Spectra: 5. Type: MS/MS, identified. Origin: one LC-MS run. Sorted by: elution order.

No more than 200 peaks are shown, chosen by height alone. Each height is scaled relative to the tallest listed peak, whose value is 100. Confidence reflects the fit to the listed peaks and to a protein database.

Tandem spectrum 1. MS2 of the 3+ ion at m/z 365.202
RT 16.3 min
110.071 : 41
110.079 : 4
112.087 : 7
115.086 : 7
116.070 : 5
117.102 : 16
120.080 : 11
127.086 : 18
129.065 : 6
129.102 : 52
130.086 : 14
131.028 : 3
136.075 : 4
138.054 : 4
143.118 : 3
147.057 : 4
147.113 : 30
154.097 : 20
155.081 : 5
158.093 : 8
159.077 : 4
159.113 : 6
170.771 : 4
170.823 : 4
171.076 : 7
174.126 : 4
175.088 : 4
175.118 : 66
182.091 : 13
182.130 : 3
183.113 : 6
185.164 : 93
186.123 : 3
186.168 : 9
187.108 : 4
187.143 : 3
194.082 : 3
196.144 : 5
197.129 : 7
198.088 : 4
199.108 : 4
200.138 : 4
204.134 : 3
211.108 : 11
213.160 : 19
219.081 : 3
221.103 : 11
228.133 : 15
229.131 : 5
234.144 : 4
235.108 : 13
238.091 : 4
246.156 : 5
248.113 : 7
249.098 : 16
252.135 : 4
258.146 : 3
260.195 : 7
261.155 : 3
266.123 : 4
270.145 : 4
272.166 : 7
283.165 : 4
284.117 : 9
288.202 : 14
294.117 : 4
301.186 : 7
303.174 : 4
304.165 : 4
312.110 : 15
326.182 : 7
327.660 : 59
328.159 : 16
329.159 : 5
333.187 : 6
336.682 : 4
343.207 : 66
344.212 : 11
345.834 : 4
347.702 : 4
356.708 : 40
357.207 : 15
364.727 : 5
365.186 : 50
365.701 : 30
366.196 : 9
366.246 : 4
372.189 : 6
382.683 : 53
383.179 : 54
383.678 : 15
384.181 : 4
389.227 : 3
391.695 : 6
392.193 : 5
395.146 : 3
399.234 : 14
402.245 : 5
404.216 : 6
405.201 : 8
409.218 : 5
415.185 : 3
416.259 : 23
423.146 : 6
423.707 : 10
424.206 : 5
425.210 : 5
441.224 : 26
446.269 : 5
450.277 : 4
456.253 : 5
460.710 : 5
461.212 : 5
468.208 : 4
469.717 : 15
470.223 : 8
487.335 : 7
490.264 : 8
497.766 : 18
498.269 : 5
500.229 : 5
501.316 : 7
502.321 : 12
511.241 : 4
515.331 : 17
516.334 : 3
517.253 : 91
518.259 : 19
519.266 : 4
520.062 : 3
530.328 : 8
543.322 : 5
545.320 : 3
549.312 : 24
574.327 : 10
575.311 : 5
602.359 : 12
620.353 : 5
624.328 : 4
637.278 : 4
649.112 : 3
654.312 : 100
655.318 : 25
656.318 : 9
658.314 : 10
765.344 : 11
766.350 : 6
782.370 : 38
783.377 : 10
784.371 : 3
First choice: VLVQHC[+71.0371]PAR (prob. 0.90)
Organism: Homo sapiens
Explained peaks: {"110.071": "imm H", "112.087": "imm R-NH3", "158.093": "y1-NH3+", "175.118": "y1+", "185.164": "a2+", "186.168": "a2+ iso1", "200.138": "int VQ-CO", "213.160": "b2+", "228.133": "int VQ", "229.131": "y2-NH3+", "246.156": "y2+", "266.123": "int QH", "284.117": "int HC[+71.0371]-CO", "312.110": "int HC[+71.0371]", "326.182": "y3-NH3+", "327.660": "y5++", "328.159": "y5++ iso1", "343.207": "y3+", "344.212": "y3+ iso1", "383.179": "y6-NH3++", "383.678": "y6-NH3++ iso1", "384.181": "y6-NH3++ iso2", "441.224": "y7++", "497.766": "y8++", "498.269": "y8++ iso1", "500.229": "y4-NH3+", "517.253": "y4+", "518.259": "y4+ iso1", "519.266": "y4+ iso2", "654.312": "y5+", "655.318": "y5+ iso1", "656.318": "y5+ iso2", "765.344": "y6-NH3+", "766.350": "y6-NH3+ iso1", "782.370": "y6+", "783.377": "y6+ iso1"}

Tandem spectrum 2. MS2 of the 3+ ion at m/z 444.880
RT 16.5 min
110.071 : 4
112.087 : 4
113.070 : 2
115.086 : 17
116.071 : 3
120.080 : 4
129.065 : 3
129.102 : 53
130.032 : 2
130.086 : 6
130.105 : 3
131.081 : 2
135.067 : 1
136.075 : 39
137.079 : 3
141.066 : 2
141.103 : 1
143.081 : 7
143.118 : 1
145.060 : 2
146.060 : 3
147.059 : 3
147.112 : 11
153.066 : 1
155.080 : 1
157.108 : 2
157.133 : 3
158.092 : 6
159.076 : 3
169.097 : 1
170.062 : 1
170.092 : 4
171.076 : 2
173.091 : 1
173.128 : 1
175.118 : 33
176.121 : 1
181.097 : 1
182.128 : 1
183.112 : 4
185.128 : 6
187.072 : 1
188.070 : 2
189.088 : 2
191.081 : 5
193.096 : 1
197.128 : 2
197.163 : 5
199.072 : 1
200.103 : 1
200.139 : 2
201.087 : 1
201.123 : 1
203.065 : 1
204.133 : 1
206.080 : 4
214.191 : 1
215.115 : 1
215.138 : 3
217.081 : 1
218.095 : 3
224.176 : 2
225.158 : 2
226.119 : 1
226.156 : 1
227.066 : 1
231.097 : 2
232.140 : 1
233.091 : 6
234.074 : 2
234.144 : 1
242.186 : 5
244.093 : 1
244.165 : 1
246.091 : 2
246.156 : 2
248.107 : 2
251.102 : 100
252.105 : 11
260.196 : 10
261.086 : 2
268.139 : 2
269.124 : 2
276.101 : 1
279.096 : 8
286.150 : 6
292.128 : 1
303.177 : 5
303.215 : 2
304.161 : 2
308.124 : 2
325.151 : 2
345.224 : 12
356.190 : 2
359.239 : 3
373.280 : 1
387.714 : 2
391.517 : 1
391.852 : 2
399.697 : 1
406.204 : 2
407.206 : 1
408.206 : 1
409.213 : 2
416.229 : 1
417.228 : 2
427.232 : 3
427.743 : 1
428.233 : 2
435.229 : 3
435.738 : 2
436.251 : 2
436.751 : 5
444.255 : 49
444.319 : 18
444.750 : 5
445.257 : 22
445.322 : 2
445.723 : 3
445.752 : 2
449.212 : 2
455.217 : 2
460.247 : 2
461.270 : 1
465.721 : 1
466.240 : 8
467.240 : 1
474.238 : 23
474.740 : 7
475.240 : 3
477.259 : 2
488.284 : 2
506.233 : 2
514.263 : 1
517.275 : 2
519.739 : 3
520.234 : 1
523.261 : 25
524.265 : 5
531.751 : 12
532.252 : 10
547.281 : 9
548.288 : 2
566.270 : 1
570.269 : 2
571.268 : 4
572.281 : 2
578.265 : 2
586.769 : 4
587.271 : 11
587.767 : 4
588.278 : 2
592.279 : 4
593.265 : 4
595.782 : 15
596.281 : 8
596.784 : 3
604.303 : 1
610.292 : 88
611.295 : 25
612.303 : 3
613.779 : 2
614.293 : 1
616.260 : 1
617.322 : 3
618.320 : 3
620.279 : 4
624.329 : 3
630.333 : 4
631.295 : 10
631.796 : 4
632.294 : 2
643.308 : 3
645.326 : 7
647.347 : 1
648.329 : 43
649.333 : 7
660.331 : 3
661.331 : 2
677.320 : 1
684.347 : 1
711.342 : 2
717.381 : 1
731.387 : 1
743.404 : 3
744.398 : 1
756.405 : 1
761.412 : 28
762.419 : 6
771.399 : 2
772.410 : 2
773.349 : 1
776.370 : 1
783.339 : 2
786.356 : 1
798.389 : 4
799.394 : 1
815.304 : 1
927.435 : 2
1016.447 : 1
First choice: AAQDC[+71.0371]REELAR (prob. 0.90)
Organism: Homo sapiens
Explained peaks: {"112.087": "imm R-NH3", "115.086": "a2+", "143.081": "b2+", "157.108": "y1-H2O+", "158.092": "y1-NH3+", "175.118": "y1+", "176.121": "y1+ iso1", "246.156": "y2+", "359.239": "y3+", "465.721": "y7-NH3++", "474.238": "y7++", "474.740": "y7++ iso1", "475.240": "y7++ iso2", "488.284": "y4+", "531.751": "y8++", "532.252": "y8++ iso1", "586.769": "y9-H2O++", "587.271": "y9-NH3++", "587.767": "y9-NH3++ iso1", "595.782": "y9++", "596.281": "y9++ iso1", "596.784": "y9++ iso2", "617.322": "y5+", "631.295": "y10++", "631.796": "y10++ iso1", "632.294": "y10++ iso2", "756.405": "y6-NH3+"}
Further peaks fit a co-eluting peptide: KLTSDLGR [z=2] - y2+ 232.140, b2+ 242.186, y3+ 345.224, y4+ 460.247, y5+ 547.281, y6+ 648.329, y7+ 761.412

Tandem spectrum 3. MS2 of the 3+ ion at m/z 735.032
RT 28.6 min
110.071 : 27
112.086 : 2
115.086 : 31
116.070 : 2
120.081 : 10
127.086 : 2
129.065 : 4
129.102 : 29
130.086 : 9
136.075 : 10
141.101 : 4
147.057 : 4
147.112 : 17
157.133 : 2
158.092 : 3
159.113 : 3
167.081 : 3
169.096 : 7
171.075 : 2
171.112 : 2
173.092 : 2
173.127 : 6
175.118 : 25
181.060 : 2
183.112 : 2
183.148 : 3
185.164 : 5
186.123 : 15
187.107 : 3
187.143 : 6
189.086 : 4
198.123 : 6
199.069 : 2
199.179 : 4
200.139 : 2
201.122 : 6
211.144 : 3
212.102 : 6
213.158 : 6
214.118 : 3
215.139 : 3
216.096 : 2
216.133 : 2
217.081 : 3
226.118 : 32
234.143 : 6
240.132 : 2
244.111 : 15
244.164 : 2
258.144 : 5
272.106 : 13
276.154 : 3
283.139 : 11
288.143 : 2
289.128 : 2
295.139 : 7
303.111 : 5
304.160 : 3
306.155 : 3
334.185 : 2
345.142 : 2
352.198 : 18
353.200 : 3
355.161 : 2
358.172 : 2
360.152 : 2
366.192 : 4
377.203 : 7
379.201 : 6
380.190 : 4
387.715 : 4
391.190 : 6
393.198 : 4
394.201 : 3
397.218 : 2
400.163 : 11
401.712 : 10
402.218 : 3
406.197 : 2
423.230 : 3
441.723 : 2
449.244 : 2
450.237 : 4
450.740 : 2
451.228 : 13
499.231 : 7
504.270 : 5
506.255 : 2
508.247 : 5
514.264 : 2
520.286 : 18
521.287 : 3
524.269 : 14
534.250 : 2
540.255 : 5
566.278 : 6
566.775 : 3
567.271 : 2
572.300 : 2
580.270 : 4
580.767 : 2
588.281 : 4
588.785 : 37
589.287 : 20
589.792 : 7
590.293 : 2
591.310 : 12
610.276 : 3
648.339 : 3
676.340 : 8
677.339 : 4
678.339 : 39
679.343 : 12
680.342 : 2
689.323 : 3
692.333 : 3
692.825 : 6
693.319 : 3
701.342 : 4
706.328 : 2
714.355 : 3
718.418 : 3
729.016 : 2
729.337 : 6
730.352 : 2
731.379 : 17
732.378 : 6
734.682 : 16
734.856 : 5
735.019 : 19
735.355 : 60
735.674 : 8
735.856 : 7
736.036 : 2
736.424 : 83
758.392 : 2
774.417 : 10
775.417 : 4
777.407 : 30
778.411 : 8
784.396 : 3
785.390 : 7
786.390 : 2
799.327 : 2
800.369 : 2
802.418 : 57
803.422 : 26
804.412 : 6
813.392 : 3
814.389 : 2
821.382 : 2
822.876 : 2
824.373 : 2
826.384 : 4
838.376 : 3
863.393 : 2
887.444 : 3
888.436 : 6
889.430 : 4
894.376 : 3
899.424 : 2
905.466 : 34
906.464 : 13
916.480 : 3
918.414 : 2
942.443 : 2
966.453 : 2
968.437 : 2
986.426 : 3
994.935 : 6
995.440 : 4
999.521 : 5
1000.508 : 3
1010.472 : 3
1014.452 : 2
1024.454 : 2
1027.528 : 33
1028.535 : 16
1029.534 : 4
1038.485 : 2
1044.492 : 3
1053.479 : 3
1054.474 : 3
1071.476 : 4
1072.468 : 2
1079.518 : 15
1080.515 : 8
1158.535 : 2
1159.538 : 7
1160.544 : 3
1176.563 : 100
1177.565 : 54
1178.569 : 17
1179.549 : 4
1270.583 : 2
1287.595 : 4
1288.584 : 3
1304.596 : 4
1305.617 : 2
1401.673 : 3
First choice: TLHPAPNAPQPC[+71.0371]QVSSLSER (prob. 0.90)
Organism: Homo sapiens
Explained peaks: {"110.071": "imm H", "112.086": "imm R-NH3", "141.101": "int PA-CO", "158.092": "y1-NH3+", "159.113": "int VS-CO", "169.096": "int PA", "173.127": "int SL-CO", "175.118": "y1+", "183.112": "int SL-H2O", "187.107": "int VS", "187.143": "a2+", "189.086": "int SE-CO", "198.123": "int PQ-CO", "199.069": "int SE-H2O", "201.122": "int SL", "212.102": "int PN", "215.139": "b2+", "217.081": "int SE", "226.118": "int PQ", "244.111": "int PC[+71.0371]-CO", "272.106": "int PC[+71.0371]", "283.139": "int APN", "303.111": "int C[+71.0371]Q", "304.160": "y2+", "306.155": "int HPA", "334.185": "b3-H2O+", "352.198": "b3+", "353.200": "b3+ iso1", "366.192": "b7++", "380.190": "int PAPN", "391.190": "y3+", "393.198": "b8-NH3++", "400.163": "int QPC[+71.0371]", "401.712": "b8++", "441.723": "b9-NH3++", "449.244": "b4+", "450.237": "b9++", "450.740": "b9++ iso1", "451.228": "int PAPNA", "499.231": "int PC[+71.0371]QV", "504.270": "y4+", "508.247": "int PNAPQ", "514.264": "b10++", "520.286": "b5+", "521.287": "b5+ iso1", "540.255": "y9++", "580.270": "y10-NH3++", "580.767": "y10-NH3++ iso1", "588.785": "y10++", "589.287": "y10++ iso1", "589.792": "y10++ iso2", "590.293": "y10++ iso3", "591.310": "y5+", "678.339": "y6+", "679.343": "y6+ iso1", "680.342": "y6+ iso2", "692.333": "y12-H2O++", "692.825": "y12-NH3++", "701.342": "y12++", "714.355": "b7-NH3+", "731.379": "b7+", "732.378": "b7+ iso1", "774.417": "a8+", "775.417": "a8+ iso1", "777.407": "y7+", "778.411": "y7+ iso1", "784.396": "b8-H2O+", "785.390": "b8-NH3+", "786.390": "b8-NH3+ iso1", "802.418": "b8+", "803.422": "b8+ iso1", "887.444": "y8-H2O+", "888.436": "y8-NH3+", "905.466": "y8+", "906.464": "y8+ iso1", "1027.528": "b10+", "1028.535": "b10+ iso1", "1029.534": "b10+ iso2", "1079.518": "y9+", "1080.515": "y9+ iso1", "1159.538": "y10-NH3+", "1160.544": "y10-NH3+ iso1", "1176.563": "y10+", "1177.565": "y10+ iso1", "1178.569": "y10+ iso2", "1287.595": "y11-NH3+", "1401.673": "y12+"}

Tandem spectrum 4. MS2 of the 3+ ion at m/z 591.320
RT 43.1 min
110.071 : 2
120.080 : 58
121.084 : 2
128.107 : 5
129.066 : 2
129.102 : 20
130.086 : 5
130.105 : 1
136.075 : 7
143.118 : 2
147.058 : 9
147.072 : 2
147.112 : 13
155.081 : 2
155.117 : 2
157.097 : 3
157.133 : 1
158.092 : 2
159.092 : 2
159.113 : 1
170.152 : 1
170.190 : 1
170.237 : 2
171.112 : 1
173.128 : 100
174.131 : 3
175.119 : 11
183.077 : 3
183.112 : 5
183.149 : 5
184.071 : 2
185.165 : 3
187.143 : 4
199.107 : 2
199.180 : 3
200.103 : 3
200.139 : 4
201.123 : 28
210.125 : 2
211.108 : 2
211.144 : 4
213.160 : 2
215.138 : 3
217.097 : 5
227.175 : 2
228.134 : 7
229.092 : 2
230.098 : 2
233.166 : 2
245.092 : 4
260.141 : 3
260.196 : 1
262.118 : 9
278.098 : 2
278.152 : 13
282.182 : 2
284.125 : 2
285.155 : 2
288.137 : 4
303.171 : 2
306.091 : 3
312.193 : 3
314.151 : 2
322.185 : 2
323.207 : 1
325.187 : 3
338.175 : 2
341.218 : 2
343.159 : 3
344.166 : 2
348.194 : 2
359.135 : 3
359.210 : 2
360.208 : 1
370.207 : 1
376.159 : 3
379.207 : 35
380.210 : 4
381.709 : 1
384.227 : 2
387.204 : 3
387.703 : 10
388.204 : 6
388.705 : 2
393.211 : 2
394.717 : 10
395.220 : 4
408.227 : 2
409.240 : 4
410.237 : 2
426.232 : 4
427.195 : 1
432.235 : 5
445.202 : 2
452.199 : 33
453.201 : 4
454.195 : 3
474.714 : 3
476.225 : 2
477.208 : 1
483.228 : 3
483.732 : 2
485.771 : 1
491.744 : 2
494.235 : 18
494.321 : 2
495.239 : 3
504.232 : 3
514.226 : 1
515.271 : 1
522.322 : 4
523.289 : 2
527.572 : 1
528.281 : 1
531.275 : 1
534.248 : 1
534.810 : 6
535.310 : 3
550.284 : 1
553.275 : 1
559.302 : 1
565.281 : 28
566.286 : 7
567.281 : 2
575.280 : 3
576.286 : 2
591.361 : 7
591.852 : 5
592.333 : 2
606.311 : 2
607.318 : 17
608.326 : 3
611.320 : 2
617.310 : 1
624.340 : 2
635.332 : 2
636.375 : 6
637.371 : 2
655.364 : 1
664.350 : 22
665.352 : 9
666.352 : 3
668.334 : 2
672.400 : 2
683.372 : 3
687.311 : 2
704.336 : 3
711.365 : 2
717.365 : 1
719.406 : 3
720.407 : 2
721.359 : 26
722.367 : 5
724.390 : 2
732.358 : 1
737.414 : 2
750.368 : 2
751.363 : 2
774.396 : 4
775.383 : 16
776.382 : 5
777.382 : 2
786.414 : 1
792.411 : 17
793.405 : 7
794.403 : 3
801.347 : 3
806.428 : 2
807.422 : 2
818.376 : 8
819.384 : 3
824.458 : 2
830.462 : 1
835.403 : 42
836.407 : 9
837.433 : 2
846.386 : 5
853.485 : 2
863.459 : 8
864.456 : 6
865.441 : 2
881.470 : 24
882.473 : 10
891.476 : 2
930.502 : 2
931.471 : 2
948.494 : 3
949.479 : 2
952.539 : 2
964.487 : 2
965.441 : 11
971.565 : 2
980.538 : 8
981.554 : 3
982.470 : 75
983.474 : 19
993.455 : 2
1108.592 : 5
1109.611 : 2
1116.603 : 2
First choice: IPTPLNTSGVQVIC[+71.0371]MK (prob. 0.90)
Organism: Homo sapiens
Explained peaks: {"129.102": "y1-H2O+", "130.086": "y1-NH3+", "130.105": "y1-H2O+ iso1", "147.112": "y1+", "183.149": "a2+", "211.144": "b2+", "260.141": "y2-H2O+", "278.152": "y2+", "285.155": "int GVQ", "312.193": "b3+", "325.187": "int PLN", "341.218": "int QVI", "387.204": "int VIC[+71.0371]", "409.240": "b4+", "426.232": "int TPLN", "452.199": "y3+", "453.201": "y3+ iso1", "522.322": "b5+", "523.289": "int PTPLN", "565.281": "y4+", "566.286": "y4+ iso1", "617.310": "y11-NH3++", "636.375": "b6+", "664.350": "y5+", "665.352": "y5+ iso1", "666.352": "y5+ iso2", "719.406": "b7-H2O+", "720.407": "b7-H2O+ iso1", "737.414": "b7+", "775.383": "y6-NH3+", "776.382": "y6-NH3+ iso1", "777.382": "y6-NH3+ iso2", "792.411": "y6+", "806.428": "b8-H2O+", "824.458": "b8+", "863.459": "b9-H2O+", "864.456": "b9-H2O+ iso1", "881.470": "b9+", "882.473": "b9+ iso1", "891.476": "y7+", "931.471": "y8-NH3+", "948.494": "y8+", "952.539": "a10+", "980.538": "b10+", "1108.592": "b11+"}
Further peaks fit a co-eluting peptide: SIFNNLDGFR [z=2] - y1+ 175.119, b2+ 201.123, y2+ 322.185, y3+ 379.207, y4+ 494.235, y5+ 607.318, y6+ 721.359, y7+ 835.403, y8+ 982.470

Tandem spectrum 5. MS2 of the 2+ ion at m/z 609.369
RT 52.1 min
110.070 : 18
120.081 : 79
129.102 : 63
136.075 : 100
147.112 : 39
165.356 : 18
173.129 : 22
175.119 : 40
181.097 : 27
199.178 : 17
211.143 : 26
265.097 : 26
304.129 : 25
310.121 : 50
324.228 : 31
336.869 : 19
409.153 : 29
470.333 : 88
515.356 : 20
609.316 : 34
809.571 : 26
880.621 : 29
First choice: YC[+71.0371]ALLLPLLK (prob. 0.90)
Organism: Homo sapiens
Explained peaks: {"129.102": "y1-H2O+", "136.075": "imm Y", "147.112": "y1+", "211.143": "int LP", "310.121": "a2+", "324.228": "int LLP", "409.153": "b3+", "470.333": "y4+", "880.621": "y8+"}

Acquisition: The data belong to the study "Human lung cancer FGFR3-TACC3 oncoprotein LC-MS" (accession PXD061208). The sample was prepared from Homo sapiens. The study looks for interaction partners that may mediate oncogenesis driven by the FGFR3-TACC3 fusion in lung cancer. FLAG immunoprecipitates from A549 cells expressing FGFR3 or one of two FGFR3-TACC3 fusion variants (FTS, FTL) were analysed by label-free quantitative proteomics. Experimental condition: strain: A549; material: cell lysate immunoprecipitate; genotype: FGFR3 overexpression; extract: anti-FLAG immunoprecipitation. Digestion was done with trypsin. The instrument in this experiment was Orbitrap Exploris 480; ions were fragmented by HCD.